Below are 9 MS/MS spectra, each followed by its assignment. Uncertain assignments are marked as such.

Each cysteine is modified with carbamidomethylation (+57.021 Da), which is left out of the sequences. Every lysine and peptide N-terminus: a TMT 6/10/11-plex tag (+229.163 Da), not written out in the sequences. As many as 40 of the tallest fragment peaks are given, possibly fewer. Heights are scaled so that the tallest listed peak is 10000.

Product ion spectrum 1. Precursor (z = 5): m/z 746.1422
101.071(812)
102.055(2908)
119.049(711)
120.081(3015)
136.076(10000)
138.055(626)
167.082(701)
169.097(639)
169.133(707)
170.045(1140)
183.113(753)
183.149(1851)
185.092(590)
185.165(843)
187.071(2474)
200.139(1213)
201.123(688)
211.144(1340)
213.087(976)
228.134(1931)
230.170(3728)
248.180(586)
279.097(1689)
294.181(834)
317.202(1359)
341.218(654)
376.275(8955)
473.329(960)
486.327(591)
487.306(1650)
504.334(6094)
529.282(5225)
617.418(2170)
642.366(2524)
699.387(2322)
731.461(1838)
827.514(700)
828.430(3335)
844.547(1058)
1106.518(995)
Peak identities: no ion series assigned
Candidate: none found

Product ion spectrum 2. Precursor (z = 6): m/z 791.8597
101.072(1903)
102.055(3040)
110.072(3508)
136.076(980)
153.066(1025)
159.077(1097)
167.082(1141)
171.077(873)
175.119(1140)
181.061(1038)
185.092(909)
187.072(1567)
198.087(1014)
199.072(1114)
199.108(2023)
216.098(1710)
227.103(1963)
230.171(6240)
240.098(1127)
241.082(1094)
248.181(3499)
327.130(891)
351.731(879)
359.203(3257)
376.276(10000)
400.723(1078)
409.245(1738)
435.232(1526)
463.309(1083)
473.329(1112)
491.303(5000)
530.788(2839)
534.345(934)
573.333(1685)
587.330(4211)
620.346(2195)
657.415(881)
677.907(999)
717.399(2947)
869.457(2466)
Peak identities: no ion series assigned
Candidate: unassigned

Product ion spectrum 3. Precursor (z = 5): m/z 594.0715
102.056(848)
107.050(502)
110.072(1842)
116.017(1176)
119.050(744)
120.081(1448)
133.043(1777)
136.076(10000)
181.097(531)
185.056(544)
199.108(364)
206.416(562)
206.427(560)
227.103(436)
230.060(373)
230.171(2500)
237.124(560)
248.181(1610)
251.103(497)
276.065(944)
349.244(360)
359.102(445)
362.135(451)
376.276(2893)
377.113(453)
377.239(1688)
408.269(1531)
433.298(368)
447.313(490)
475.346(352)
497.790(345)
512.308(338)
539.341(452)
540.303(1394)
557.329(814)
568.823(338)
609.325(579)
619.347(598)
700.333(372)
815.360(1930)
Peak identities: no ion series assigned
Candidate: unassigned

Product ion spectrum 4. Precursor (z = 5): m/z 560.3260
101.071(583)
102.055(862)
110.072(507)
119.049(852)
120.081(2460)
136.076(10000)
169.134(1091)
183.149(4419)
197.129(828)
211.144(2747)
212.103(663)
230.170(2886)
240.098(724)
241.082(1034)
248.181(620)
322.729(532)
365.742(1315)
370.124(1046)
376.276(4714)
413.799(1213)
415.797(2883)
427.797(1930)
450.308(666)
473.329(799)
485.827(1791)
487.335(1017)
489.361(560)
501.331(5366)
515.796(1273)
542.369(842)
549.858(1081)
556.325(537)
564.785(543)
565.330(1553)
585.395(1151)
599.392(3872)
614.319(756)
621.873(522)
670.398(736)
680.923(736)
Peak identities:
376.28  y1
365.74  y4^2
564.79  y8^2
614.32  y9^2
322.73  b2^2
427.80  b4^2
501.33  b5^2
549.86  b6^2
599.39  b7^2
680.92  b8^2
515.80  y8-H3PO4^2
565.33  y9-H3PO4^2
621.87  y10-H3PO4^2
670.40  y11-H3PO4^2
169.13  int PV-CO
183.15  int PI-CO
197.13  int PV
211.14  int PI
120.08  imm. F
136.08  imm. Y
230.17  tag ion
Candidate: GKPIFPVYPLVGSSS(ph)PTRK, 60%; GKPIFPVYPLVGS(ph)SSPTRK, 20%; GKPIFPVYPLVGSS(ph)SPTRK, 15%
Protein match: Ankyrin repeat domain-containing protein SOWAHB (SOWAHB, A6NEL2)

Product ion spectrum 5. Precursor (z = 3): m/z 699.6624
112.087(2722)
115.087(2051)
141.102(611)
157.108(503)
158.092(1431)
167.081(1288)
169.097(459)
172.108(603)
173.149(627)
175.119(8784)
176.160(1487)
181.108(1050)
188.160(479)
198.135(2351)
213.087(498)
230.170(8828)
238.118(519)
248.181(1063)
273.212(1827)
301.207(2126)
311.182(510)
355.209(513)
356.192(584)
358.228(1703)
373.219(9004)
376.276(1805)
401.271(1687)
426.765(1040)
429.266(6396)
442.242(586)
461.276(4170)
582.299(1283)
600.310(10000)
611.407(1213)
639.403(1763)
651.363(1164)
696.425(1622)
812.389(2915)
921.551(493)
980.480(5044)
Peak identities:
175.12  y1
373.22  y3
301.21  b1
358.23  b2
429.27  b3
639.40  b5
696.43  b6
426.77  b7^2
157.11  y1-H2O
158.09  y1-NH3
355.21  y3-H2O
356.19  y3-NH3
442.24  y4-H3PO4
600.31  y6-H3PO4
812.39  y8-H3PO4
980.48  y10-H3PO4
921.55  b8-H3PO4
461.28  b8-H3PO4^2
651.36  b12-H3PO4^2
273.21  a1
401.27  a3
611.41  a5
141.10  int AP-CO
169.10  int AP
213.09  int PD
112.09  imm. R-NH3
230.17  tag ion
Candidate: AGAPLGRS(ph)PAPDSAS(ph)PTR, 95%
Mods: phosphorylation on S8 and phosphorylation on S15; Protein match: T-box transcription factor TBX2 (TBX2, Q13207)

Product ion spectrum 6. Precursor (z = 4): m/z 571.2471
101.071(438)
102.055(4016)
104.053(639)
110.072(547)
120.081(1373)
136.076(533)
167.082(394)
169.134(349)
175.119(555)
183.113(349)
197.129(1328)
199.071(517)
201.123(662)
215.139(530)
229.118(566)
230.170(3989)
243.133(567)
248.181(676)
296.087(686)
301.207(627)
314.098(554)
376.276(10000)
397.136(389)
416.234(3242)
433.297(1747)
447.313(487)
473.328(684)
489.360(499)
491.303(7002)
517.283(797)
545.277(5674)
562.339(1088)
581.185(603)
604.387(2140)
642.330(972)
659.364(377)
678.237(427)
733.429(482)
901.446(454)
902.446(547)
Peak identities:
376.28  y1
491.30  y2
604.39  y3
733.43  y4
301.21  b1
416.23  b2
545.28  b3
642.33  b4
517.28  a3
201.12  int DL-CO
215.14  int LE-CO
229.12  int DL
243.13  int LE
102.06  imm. E
230.17  tag ion
Candidate: ADEPS(ph)S(ph)EESDLEIDK, 40%; ADEPSS(ph)EES(ph)DLEIDK, 35%; ADEPS(ph)SEES(ph)DLEIDK, 25%

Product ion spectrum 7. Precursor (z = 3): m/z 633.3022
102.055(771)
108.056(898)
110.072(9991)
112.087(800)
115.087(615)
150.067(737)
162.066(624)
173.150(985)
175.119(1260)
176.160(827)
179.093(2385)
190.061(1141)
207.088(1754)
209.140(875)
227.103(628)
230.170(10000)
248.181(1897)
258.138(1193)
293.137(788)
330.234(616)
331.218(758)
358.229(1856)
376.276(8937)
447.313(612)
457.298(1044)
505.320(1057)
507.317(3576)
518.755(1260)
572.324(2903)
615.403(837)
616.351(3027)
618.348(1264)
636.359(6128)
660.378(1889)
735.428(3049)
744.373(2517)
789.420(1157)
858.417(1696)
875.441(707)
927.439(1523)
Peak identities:
376.28  y1
507.32  y2
636.36  y3
735.43  y4
358.23  b1
457.30  b2
572.32  b3
744.37  b5
858.42  b6
618.35  y3-H2O
927.44  b7-H3PO4
330.23  a1
102.06  imm. E
110.07  imm. H
230.17  tag ion
Candidate: QVDGDNS(ph)HVEMK isolated at M+1, 99%
Mods: phosphorylation on S7; Protein match: Transferrin receptor protein 1 (TFRC, P02786)

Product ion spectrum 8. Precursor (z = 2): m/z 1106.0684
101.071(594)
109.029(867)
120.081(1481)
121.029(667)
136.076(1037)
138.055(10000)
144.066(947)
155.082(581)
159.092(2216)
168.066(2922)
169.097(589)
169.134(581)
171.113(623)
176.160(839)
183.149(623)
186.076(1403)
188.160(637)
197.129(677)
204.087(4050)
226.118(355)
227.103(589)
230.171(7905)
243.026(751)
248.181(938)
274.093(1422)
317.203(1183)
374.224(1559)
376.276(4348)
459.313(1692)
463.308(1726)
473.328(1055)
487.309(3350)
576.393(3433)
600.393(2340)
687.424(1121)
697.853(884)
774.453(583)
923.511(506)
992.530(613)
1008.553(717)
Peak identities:
376.28  y1
463.31  y2
576.39  y3
923.51  y6
317.20  b1
374.22  b2
487.31  b3
600.39  b4
687.42  b5
774.45  b6
1008.55  b8
992.53  y7-H3PO4
459.31  a3
120.08  imm. F
230.17  tag ion
Candidate: SGLLSSFSLS(ph)MTDLSK, 90%
Mods: phosphorylation on S10; Protein match: Kinesin-like protein KIF16B (KIF16B, Q96L93)

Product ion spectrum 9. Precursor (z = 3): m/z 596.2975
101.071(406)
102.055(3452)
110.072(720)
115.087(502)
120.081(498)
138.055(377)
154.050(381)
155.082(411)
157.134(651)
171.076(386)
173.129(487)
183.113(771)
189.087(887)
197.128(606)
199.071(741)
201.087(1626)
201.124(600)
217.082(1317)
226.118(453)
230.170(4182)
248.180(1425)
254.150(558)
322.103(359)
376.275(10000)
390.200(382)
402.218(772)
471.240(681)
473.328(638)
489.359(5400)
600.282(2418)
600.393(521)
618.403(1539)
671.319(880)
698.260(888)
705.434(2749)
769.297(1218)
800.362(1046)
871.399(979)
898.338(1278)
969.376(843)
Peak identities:
376.28  y1
489.36  y2
618.40  y3
705.43  y4
402.22  b2
698.26  b4
769.30  b5
898.34  b6
969.38  b7
600.39  y3-H2O
471.24  b3-H3PO4
600.28  b4-H3PO4
671.32  b5-H3PO4
800.36  b6-H3PO4
871.40  b7-H3PO4
173.13  int LS-CO
183.11  int LS-H2O
189.09  int SE-CO
199.07  int SE-H2O
201.09  int EA
201.12  int LS
217.08  int SE
102.06  imm. E
230.17  tag ion
Candidate: GDS(ph)EAEALSEIK, 99%
Mods: phosphorylation on S3; Protein match: FK506-binding protein 15 (FKBP15, Q5T1M5)

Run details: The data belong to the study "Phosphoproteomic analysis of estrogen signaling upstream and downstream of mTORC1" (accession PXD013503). Origin (species): Homo sapiens. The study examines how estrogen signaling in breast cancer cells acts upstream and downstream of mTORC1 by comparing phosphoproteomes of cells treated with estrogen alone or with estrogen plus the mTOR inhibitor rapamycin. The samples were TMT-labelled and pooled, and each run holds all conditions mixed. Spectrometer: Q Exactive.